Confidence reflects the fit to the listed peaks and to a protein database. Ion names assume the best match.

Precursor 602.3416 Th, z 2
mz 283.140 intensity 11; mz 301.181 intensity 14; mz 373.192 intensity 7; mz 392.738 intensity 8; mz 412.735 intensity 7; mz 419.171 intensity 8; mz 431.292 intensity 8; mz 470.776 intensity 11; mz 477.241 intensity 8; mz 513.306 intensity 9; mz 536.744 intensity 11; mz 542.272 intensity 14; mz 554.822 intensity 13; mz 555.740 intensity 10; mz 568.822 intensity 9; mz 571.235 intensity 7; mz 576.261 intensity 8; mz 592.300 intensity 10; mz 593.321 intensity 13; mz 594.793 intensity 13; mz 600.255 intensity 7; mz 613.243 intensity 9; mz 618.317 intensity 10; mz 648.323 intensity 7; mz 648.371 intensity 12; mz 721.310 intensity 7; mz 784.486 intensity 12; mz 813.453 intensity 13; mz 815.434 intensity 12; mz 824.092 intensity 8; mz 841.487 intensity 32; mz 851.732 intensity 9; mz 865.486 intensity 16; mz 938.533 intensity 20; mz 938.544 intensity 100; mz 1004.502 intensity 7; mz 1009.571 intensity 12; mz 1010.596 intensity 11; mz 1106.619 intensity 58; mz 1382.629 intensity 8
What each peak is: 938.544 (y9) | 1106.619 (y11) | 841.487 (y8) | 815.434 (b9) | 1009.571 (y10) | 283.140 (int. PGQ) | 392.738 (y7^2) | 477.241 (int. PAPGPG) | 412.735 (y8-NH3^2)
Candidates:
1) PPAPGPGQLTLR, secure, 99%
Chemical formula: C54H90N16O15
Calculated mass: 1202.6772 Da
Explained intensity: 44%
Cleavages seen: 6 of 11
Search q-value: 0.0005
Protein match: Synaptic vesicle membrane protein VAT-1 homolog (Vat1, Q62465)
Observed mass: 1202.669 Da
Specificity: one end was not made by the enzyme
Order not fixed by the main ion series: P6-L9, T10-R12

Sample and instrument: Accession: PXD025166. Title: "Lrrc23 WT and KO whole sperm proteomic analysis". Sample organism: Mus musculus. Sample conditions: material: sperm; genotype: wild type; extract: urea lysate, trypsin digest. Digestion of the proteins employed trypsin. The mass spectrometer used for acquisition was timsTOF Pro.